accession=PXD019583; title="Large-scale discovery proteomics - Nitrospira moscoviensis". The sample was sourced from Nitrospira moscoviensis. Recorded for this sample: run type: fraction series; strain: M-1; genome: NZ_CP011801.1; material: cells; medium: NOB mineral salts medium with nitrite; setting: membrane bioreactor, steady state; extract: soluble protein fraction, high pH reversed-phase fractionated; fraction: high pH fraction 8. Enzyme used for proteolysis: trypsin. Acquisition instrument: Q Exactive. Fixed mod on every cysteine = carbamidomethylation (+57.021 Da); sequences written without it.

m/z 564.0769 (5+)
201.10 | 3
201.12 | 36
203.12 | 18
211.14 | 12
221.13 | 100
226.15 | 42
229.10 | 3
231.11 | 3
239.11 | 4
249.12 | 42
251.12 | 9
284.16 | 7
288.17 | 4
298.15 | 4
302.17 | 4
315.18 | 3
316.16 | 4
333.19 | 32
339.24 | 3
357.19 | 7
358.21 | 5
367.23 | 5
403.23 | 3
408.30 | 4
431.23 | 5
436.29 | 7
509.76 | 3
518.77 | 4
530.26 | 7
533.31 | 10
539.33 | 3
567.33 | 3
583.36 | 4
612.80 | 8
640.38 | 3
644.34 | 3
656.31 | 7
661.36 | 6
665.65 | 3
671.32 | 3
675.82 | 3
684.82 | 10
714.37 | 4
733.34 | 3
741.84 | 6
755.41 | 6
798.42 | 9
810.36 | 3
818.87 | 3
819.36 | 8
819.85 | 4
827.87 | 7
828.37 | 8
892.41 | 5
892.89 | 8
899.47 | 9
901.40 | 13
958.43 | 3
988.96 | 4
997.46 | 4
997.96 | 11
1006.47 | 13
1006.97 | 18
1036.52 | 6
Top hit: TVTFMPKPIFGDNGSGMHTHQSIWK - very high
Calculated monoisotopic mass: 2815.3574 Da
Mass error: -3.3 ppm
Cleavages seen: 15 of 24
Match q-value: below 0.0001
Species: Nitrospira moscoviensis
Explained peaks: int. MP-28 (201.10) | b2 (201.12) | int. PI (211.14) | int. TF-28 (221.13) | int. PK (226.15) | int. MP (229.10) | int. TF-18 (231.11) | int. HT (239.11) | int. TF (249.12) | b3-18 (284.16) | b3 (302.17) | y2-18 (315.18) | y2-17 (316.16) | y2 (333.19) | int. KPI (339.24) | int. MPK (357.19) | int. PIF (358.21) | b4-18 (431.23) | int. PKPI (436.29) | y8-18^2+ (509.76) | y8^2+ (518.77) | int. PIFGD (530.26) | y4 (533.31) | int. PKPIF (583.36) | y10^2+ (612.80) | int. PKPIFG (640.38) | y5-17 (644.34) | y11^2+ (656.31) | y5 (661.36) | y18^3+ (671.32) | y12-18^2+ (675.82) | y12^2+ (684.82) | y13-17^2+ (733.34) | y13^2+ (741.84) | y6 (798.42) | y15-18^2+ (818.87) | y15-17^2+ (819.36) | y15^2+ (827.87) | y16-17^2+ (892.89) | y7 (899.47) | y16^2+ (901.40) | y18-18^2+ (997.46) | y18-17^2+ (997.96) | y18^2+ (1006.47) | y18^2+ 13C (1006.97) | y8 (1036.52)